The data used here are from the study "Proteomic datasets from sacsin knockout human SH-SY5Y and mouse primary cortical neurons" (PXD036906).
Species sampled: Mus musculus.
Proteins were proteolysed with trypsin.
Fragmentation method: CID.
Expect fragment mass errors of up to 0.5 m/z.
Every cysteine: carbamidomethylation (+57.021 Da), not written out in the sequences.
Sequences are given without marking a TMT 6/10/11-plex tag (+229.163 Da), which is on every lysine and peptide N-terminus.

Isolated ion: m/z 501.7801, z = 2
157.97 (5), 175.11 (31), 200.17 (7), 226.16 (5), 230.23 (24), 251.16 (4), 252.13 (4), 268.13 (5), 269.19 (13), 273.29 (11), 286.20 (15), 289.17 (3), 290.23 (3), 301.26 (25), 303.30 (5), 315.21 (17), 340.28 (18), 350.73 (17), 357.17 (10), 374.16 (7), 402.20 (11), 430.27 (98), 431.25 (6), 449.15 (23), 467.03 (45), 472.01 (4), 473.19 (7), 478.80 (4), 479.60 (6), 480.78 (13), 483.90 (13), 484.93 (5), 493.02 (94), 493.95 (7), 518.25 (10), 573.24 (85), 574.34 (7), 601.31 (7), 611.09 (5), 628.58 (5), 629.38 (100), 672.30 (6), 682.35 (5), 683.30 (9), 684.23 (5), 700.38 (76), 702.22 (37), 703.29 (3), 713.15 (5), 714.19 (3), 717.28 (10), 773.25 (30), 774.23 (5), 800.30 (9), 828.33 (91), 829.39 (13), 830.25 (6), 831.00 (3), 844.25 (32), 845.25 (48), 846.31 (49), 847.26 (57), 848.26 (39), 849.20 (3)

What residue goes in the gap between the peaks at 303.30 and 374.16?
Gap of 70.86 observed, consistent with residue mass 71.04 for alanine (A).

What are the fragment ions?
ion	m/z
y1 +R	175.11
y2 +Q	303.30
y3 +A	374.16
y5 +AQ	573.24
y6 +E	702.22
b1 +A	301.26
b2 +E	430.27
b4 +AQ	629.38
b5 +A	700.38
b6 +Q	828.33
y2-NH3	286.20
y3-NH3	357.17
b5-H2O	682.35
b5-NH3	683.30
a1	273.29
a2	402.20
a3	473.19
a4	601.31
parent-H2O²⁺	493.02
b2 isotope	431.25
y5 isotope	574.34
y6 isotope	703.29
b6 isotope	829.39

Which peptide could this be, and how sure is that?
1. AEAQAQR [firm]

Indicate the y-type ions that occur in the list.
y1, y2, y3, y5 and y6.

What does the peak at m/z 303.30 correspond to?
At m/z 303.30 the ion is y2, which denotes the last 2 residues (QR), charge 1+.

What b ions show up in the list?
b1, b2, b4, b5 and b6.